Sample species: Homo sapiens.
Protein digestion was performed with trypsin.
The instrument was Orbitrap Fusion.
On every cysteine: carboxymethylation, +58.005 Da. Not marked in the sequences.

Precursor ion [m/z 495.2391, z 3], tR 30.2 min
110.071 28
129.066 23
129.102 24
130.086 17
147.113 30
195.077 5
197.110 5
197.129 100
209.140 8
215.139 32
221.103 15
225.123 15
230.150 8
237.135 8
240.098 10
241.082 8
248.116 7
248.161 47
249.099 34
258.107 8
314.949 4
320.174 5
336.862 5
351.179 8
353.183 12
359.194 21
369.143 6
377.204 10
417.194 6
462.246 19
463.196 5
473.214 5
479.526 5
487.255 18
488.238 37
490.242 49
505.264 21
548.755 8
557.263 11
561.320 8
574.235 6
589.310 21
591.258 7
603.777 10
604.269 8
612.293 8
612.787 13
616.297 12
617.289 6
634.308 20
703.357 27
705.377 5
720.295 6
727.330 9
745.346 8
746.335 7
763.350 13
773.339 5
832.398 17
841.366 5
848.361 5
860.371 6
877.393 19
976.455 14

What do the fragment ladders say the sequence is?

The precursor, m/z 495.2391 with charge state 3+, has neutral mass 1482.695 Da.

y ions: C-terminus first, starting mass water plus a proton (19.018):
y1 147.113: +128.095 = K
y2 248.161: +101.048 = T
y3 377.204: +129.043 = E
y4 505.264: +128.060 = Q
y5 634.308: +129.044 = E
y6 763.350: +129.042 = E
y7 877.393: +114.043 = N
y8 976.455: +99.062 = V
Remainder from the last y ion to MH+: 507.25 = a stretch of undetermined residues

So far the sequence reads [507.25]VNEEQETK, with masses in place of the unread parts.

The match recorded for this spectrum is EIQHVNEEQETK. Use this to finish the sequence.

EIQH accounts for the 507.25 gap (calc. 507.244).
Total: 1482.695 Da calculated, 1482.695 Da from the precursor.

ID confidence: 0.98
Peak identities:
- immonium H, 110.071
- y_1-H2O, 129.102
- y_1-NH3, 130.086
- y_1, 147.113
- internal HV-CO, 209.140
- a_2, 215.139
- b_2-H2O, 225.123
- y_2-H2O, 230.150
- internal HV, 237.135
- internal EQ-H2O, 240.098
- y_2, 248.161
- internal EQ, 258.107
- internal HVN, 351.179
- b_3-H2O, 353.183
- y_3-H2O, 359.194
- y_3, 377.204
- b_7-NH3^2+, 417.194
- y_4-H2O, 487.255
- y_4-NH3, 488.238
- b_4-H2O, 490.242
- y_4, 505.264
- y_9-NH3^2+, 548.755
- y_9^2+, 557.263
- b_5-H2O, 589.310
- y_10-H2O^2+, 612.293
- y_10-NH3^2+, 612.787
- y_5-H2O, 616.297
- y_5, 634.308
- b_6-H2O, 703.357
- y_6-H2O, 745.346
- y_6, 763.350
- b_7-H2O, 832.398
- y_7-NH3, 860.371
- y_7, 877.393
- y_8, 976.455